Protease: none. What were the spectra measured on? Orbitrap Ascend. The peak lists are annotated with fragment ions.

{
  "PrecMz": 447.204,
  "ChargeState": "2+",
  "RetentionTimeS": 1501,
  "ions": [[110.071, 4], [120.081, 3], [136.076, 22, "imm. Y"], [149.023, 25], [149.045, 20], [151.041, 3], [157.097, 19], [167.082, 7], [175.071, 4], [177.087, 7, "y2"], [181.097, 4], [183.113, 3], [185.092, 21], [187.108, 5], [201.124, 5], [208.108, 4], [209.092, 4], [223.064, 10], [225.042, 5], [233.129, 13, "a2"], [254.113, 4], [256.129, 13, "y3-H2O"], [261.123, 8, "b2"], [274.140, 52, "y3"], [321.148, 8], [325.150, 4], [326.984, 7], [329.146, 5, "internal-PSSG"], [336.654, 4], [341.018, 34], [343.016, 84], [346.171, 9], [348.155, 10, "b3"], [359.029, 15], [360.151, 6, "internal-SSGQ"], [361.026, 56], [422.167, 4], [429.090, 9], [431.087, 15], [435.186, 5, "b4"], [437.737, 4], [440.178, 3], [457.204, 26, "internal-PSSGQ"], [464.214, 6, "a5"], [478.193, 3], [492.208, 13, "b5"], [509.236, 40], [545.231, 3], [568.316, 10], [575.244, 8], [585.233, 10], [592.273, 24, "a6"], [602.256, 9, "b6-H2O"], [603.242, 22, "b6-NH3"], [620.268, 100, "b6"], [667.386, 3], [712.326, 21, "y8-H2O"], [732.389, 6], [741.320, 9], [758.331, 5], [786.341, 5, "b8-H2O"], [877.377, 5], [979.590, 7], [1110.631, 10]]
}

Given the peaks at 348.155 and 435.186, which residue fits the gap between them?
Observed difference: 87.031. Matching residue: serine (S). Residue mass: 87.032.

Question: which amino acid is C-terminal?
A, alanine.

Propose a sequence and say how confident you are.
YPSSGQPSA - secure

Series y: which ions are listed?
y2 and y3.